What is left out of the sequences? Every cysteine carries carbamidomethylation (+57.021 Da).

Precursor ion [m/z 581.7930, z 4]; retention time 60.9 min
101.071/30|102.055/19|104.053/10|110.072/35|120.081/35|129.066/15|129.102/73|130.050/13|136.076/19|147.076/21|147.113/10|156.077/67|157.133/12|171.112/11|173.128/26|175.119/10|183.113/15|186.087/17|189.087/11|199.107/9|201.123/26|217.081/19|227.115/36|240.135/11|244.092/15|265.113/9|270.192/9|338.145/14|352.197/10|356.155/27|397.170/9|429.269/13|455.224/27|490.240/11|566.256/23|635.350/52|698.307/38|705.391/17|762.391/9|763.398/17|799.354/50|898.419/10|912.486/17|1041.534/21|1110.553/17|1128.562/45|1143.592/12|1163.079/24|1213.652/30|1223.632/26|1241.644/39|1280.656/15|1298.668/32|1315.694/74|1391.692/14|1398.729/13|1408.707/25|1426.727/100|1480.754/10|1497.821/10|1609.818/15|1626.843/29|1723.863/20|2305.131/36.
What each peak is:
- 156.08: y1
- 227.12: y2
- 356.16: y3
- 455.22: y4
- 698.31: y6
- 799.35: y7
- 898.42: y8
- 270.19: b2
- 912.49: b7
- 1041.53: b8
- 1128.56: b9
- 1241.64: b10
- 1298.67: b11
- 1426.73: b12
- 763.40: b13²⁺
- 1626.84: b14
- 338.15: y3-H2O
- 566.26: y5-NH3
- 1110.55: b9-H2O
- 1223.63: b10-H2O
- 1280.66: b11-H2O
- 1408.71: b12-H2O
- 1609.82: b14-NH3
- 1723.86: b15-H2O
- 1213.65: a10
- 1398.73: a12
- 171.11: int(LG)
- 173.13: int(SL-CO)
- 183.11: int(SL-H2O)
- 186.09: int(GQ)
- 189.09: int(ES-CO)
- 201.12: int(SL)
- 217.08: int(ES)
- 244.09: int(DQ)
- 101.07: imm Q
- 102.06: imm E
- 110.07: imm H
Peptide matches:
#1 LRQKQEEESLGQVTDQVEAH: 99%
Chemical formula: C96H158N30O37
Monoisotopic mass: 2323.1404 Da
Precursor error: +1.1 ppm
Intensity explained: 64%
Bonds covered: 13 of 19
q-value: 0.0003
Taxon: Mus musculus
Observed mass: 2323.143 Da

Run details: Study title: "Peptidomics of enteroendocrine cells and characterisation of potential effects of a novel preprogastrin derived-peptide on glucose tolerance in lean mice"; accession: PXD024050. organism=Mus musculus. The experiment did not involve protease digestion of the sample. Note that the instrument was Q Exactive.